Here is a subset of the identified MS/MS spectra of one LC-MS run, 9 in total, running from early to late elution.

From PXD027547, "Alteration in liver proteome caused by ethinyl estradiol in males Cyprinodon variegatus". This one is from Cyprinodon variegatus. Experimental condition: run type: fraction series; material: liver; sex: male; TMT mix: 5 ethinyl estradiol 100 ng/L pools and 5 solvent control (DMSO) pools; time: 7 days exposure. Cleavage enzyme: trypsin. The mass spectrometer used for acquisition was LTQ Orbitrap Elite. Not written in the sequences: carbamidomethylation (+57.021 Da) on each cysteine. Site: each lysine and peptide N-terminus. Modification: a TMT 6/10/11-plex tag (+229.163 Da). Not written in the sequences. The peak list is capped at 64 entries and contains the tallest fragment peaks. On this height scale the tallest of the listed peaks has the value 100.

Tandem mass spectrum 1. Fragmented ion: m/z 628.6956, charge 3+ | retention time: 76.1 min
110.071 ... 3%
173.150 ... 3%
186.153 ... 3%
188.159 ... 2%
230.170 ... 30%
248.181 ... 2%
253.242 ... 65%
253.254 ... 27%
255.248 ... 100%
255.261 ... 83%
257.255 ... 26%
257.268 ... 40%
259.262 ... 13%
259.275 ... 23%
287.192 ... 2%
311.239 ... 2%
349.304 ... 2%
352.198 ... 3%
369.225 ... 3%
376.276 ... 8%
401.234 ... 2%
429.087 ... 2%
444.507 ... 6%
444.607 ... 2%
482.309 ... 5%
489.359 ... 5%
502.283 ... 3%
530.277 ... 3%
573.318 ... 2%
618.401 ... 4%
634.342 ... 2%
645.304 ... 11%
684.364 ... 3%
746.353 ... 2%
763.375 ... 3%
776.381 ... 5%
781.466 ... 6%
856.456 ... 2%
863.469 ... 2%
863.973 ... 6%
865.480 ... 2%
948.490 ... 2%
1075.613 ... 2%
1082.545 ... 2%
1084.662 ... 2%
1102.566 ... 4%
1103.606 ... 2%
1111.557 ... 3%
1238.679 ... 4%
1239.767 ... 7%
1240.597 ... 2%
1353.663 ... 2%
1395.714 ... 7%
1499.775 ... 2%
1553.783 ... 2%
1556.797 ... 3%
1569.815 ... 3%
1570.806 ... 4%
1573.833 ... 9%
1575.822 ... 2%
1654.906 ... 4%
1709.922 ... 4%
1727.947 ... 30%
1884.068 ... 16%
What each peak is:
376.276 → y1
489.359 → y2
618.401 → y3
781.466 → y4
1239.767 → y6
287.192 → b1
401.234 → b2
530.277 → b3
645.304 → b4
746.353 → b5
1103.606 → b6
1395.714 → b8
502.283 → a3
1075.613 → a6
1884.068 → precursor
230.170 → intact tag
Rank 1: GNEDTKYEIK [0.90]
Error: +2.2 ppm
Protein's organism: Cyprinodon variegatus

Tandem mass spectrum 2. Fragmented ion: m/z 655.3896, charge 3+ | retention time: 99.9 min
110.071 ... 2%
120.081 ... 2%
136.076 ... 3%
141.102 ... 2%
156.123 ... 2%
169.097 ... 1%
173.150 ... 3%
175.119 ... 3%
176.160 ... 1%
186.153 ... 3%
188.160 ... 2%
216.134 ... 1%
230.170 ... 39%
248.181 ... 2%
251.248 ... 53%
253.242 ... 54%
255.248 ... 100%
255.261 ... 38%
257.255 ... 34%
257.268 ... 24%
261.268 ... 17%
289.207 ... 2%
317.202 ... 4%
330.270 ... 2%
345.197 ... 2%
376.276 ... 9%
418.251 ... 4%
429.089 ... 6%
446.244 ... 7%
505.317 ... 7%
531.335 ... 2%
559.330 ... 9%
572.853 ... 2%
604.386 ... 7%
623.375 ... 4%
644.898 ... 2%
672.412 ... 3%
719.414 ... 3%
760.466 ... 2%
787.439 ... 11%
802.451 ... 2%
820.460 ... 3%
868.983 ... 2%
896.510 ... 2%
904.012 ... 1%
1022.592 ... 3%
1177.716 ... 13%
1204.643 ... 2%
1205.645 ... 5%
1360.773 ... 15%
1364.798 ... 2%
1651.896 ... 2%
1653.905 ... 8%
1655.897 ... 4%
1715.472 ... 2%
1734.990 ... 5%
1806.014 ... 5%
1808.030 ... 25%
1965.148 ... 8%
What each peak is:
376.276 → y1
505.317 → y2
604.386 → y3
719.414 → y4
820.460 → y5
1177.716 → y6
317.202 → b1
446.244 → b2
559.330 → b3
672.412 → b4
787.439 → b5
572.853 → b6 2+
623.375 → b7 2+
1360.773 → b8
802.451 → y5-H2O
289.207 → a1
418.251 → a2
531.335 → a3
230.170 → intact tag
Rank 1: SELLDKTDVEK [0.99]
Error: +1.2 ppm
Protein's organism: Cyprinodon variegatus

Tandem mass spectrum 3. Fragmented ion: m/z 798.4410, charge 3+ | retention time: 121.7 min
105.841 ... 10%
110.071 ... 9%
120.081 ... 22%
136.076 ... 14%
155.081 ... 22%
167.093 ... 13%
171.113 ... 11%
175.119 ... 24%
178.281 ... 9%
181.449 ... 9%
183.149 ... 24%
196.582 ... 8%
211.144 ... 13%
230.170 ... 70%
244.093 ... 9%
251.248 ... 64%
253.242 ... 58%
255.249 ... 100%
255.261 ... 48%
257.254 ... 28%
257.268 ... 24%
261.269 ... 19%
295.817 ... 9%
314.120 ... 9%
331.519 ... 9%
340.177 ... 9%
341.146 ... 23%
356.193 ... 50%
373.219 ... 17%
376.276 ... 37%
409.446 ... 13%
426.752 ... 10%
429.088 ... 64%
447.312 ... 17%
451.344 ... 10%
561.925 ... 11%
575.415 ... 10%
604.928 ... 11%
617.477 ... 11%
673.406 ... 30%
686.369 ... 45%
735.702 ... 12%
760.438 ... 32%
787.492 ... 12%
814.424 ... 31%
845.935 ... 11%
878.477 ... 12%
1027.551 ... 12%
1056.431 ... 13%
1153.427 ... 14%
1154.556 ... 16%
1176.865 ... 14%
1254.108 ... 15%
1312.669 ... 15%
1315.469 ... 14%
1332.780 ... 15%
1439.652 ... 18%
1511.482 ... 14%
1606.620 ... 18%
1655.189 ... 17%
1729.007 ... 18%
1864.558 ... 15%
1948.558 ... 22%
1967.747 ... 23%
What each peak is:
376.276 → y1
447.312 → y2
673.406 → y4
760.438 → y5
686.369 → b5
814.424 → b6
1154.556 → b10
230.170 → intact tag
Rank 1: VNAGDQPGADVGPLISPEAK [0.90]
Error: +0.3 ppm
Protein's organism: Cyprinodon variegatus

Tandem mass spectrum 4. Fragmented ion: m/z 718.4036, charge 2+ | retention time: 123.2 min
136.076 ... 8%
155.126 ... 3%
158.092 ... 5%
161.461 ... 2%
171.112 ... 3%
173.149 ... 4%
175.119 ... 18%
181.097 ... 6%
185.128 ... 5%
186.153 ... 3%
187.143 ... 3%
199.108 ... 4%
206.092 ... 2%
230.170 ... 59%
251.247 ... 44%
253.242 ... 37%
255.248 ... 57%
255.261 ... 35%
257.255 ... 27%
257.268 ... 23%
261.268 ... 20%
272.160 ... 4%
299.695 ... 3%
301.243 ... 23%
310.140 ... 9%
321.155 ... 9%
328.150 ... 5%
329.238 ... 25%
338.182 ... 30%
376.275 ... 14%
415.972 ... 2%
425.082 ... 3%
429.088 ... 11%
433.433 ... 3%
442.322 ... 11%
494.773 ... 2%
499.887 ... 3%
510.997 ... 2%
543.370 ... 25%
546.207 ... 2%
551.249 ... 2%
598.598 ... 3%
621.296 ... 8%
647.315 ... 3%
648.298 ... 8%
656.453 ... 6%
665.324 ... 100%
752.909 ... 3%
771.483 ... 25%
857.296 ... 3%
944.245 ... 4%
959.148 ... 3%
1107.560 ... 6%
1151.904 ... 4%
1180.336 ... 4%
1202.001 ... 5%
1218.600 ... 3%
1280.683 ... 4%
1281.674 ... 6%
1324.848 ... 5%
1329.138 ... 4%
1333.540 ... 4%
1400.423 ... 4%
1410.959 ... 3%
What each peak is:
175.119 → y1
338.182 → y2
665.324 → y5
1107.560 → y9
329.238 → b1
442.322 → b2
543.370 → b3
656.453 → b4
771.483 → b5
158.092 → y1-NH3
321.155 → y2-NH3
551.249 → y4-NH3
647.315 → y5-H2O
648.298 → y5-NH3
301.243 → a1
310.140 → int. PTE-H2O
328.150 → int. PTE
136.076 → immonium Y
230.170 → intact tag
Rank 1: VLTIDPTEYR [0.99]
Error: +0.4 ppm
Protein's organism: Cyprinodon variegatus

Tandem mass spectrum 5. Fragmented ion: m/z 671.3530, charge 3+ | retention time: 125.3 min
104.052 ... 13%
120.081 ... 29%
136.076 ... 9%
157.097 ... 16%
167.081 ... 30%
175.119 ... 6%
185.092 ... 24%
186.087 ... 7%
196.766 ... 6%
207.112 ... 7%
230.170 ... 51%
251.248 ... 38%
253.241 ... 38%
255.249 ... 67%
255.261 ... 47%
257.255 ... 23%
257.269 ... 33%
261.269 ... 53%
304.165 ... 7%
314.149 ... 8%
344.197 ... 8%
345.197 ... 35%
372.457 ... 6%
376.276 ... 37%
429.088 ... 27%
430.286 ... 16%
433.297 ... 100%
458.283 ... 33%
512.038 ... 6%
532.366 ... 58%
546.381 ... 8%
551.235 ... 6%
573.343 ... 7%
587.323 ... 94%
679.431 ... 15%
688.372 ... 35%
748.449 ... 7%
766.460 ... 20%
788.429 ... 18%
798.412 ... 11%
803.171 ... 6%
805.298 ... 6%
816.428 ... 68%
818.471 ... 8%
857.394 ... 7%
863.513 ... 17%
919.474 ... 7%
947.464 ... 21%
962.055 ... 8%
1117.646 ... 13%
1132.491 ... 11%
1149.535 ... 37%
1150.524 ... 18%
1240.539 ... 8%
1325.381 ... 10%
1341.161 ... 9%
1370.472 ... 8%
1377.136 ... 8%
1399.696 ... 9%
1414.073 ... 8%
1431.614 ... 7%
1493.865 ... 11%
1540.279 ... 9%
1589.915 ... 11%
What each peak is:
376.276 → y1
433.297 → y2
532.366 → y3
679.431 → y4
766.460 → y5
863.513 → y6
345.197 → b1
458.283 → b2
587.323 → b3
688.372 → b4
816.428 → b5
947.464 → b6
1149.535 → b8
748.449 → y5-H2O
798.412 → b5-H2O
1132.491 → b8-NH3
430.286 → a2
788.429 → a5
919.474 → a6
157.097 → int. VG
167.081 → int. PS-H2O
185.092 → int. PS
304.165 → int. FVG
104.052 → immonium M
120.081 → immonium F
230.170 → intact tag
Rank 1: DLETQMSDPSFVGK [0.99]
Error: +1.7 ppm
Protein's organism: Cyprinodon variegatus

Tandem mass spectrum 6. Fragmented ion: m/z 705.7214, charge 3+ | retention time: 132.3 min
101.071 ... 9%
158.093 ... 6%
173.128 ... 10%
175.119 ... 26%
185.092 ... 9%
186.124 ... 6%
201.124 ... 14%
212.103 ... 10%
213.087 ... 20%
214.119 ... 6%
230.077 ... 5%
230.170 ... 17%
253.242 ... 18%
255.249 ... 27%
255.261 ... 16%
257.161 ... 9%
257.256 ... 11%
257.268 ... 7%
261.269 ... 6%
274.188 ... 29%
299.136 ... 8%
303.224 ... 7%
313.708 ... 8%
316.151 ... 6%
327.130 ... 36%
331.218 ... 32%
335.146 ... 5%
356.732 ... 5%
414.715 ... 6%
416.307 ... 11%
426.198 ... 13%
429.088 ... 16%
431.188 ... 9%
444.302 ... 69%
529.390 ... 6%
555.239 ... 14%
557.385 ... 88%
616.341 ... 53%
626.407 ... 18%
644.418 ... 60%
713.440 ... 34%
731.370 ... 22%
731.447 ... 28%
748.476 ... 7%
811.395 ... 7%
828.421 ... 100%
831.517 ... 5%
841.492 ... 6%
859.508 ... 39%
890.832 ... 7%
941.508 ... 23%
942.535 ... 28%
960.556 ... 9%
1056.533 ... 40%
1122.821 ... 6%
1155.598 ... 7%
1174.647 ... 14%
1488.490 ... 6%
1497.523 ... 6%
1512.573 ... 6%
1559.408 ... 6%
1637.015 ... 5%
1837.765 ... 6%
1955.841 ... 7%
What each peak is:
175.119 → y1
274.188 → y2
616.341 → y5
731.370 → y6
828.421 → y7
414.715 → y7 2+
941.508 → y8
1056.533 → y9
1155.598 → y10
331.218 → b1
444.302 → b2
557.385 → b3
644.418 → b4
731.447 → b5
859.508 → b6
960.556 → b7
1174.647 → b9
158.093 → y1-NH3
257.161 → y2-NH3
811.395 → y7-NH3
626.407 → b4-H2O
713.440 → b5-H2O
841.492 → b6-H2O
303.224 → a1
416.307 → a2
529.390 → a3
831.517 → a6
173.128 → int. LS-CO
185.092 → int. PD-CO
186.124 → int. NV-CO
201.124 → int. LS
213.087 → int. PD
214.119 → int. NV
230.077 → int. DN
316.151 → int. TVD
327.130 → int. PDN
426.198 → int. PDNV
555.239 → int. PDNVE
101.071 → immonium Q
230.170 → intact tag
Rank 1: TILSSQTVDLPDNVEVR [0.99]
Error: +0.1 ppm
Protein's organism: Cyprinodon variegatus

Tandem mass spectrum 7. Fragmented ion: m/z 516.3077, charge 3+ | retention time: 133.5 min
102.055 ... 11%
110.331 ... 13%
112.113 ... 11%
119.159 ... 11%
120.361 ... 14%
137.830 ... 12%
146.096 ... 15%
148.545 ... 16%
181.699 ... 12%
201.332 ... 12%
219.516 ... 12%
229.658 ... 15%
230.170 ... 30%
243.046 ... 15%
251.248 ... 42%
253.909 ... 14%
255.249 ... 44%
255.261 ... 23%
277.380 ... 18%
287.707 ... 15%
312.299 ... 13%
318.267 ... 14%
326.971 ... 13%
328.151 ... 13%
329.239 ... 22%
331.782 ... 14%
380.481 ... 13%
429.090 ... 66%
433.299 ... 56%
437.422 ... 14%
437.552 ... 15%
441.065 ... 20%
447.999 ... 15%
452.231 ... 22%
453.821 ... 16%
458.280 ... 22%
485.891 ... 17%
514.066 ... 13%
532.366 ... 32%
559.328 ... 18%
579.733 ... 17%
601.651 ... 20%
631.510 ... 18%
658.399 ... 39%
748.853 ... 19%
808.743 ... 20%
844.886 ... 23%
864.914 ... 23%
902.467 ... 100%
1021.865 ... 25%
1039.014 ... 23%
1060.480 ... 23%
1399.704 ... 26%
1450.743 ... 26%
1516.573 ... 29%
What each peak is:
433.299 → y2
532.366 → y3
329.239 → b1
458.280 → b2
559.328 → b3
658.399 → b4
902.467 → b6
102.055 → immonium E
230.170 → intact tag
Rank 1: VETVEDLVGK [0.99]
Error: -0.5 ppm
Protein's organism: Cyprinodon variegatus

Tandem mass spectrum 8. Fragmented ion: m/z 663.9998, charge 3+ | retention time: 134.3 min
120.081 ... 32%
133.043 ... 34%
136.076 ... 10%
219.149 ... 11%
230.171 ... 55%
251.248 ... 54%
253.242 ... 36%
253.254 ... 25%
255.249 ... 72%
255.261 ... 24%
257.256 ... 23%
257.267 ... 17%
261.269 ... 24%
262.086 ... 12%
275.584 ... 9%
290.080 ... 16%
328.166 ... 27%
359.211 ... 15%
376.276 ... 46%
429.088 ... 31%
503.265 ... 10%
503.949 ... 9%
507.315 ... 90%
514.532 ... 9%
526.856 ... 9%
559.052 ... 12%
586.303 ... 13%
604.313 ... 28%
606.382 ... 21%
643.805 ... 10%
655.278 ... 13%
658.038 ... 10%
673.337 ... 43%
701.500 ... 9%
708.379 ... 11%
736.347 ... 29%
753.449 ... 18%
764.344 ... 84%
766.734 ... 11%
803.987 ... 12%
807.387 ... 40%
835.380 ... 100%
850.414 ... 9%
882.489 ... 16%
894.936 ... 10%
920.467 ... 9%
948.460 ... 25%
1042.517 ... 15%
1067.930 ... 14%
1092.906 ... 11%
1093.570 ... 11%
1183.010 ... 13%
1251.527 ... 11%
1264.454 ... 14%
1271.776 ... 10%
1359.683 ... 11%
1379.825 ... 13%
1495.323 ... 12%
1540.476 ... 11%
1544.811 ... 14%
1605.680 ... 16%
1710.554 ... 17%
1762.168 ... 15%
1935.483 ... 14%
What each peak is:
376.276 → y1
507.315 → y2
606.382 → y3
753.449 → y4
882.489 → y5
1042.517 → y6
359.211 → b1
503.265 → b3
604.313 → b4
764.344 → b5
835.380 → b6
948.460 → b7
807.387 → y12-H2O 2+
586.303 → b4-H2O
736.347 → a5
920.467 → a7
120.081 → immonium F
133.043 → immonium C(cam)
230.171 → intact tag
Rank 1: ESGTCAICEFVMK [0.99]
Error: +0.0 ppm
Protein's organism: Cyprinodon variegatus

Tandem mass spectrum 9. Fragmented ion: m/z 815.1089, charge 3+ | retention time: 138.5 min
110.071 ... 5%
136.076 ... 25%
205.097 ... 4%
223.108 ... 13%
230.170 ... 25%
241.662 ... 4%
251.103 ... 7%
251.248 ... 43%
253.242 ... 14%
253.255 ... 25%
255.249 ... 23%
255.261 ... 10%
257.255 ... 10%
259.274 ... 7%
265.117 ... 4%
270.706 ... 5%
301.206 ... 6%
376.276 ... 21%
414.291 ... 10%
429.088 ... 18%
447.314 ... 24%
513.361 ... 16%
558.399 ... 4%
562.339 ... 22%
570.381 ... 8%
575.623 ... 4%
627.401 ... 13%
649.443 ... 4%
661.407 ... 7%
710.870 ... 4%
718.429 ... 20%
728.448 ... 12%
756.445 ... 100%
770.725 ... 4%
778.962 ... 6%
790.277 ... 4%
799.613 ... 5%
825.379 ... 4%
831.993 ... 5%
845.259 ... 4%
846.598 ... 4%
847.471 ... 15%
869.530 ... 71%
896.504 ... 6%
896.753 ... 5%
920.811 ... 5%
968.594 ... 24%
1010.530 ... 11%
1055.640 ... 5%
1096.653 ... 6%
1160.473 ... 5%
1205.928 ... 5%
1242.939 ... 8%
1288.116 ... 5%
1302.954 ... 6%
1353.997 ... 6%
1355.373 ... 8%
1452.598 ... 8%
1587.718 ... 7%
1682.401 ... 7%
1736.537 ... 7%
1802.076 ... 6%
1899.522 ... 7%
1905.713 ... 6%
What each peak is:
376.276 → y1
447.314 → y2
562.339 → y3
661.407 → y4
718.429 → y5
847.471 → y6
1010.530 → y7
301.206 → b1
414.291 → b2
513.361 → b3
570.381 → b4
627.401 → b5
756.445 → b6
869.530 → b7
968.594 → b8
1096.653 → b9
728.448 → a6
223.108 → int. SY-CO
251.103 → int. SY
136.076 → immonium Y
230.170 → intact tag
Rank 1: ALVGGELVQSYSYEGVDAK [0.99]
Error: +0.0 ppm
Protein's organism: Cyprinodon variegatus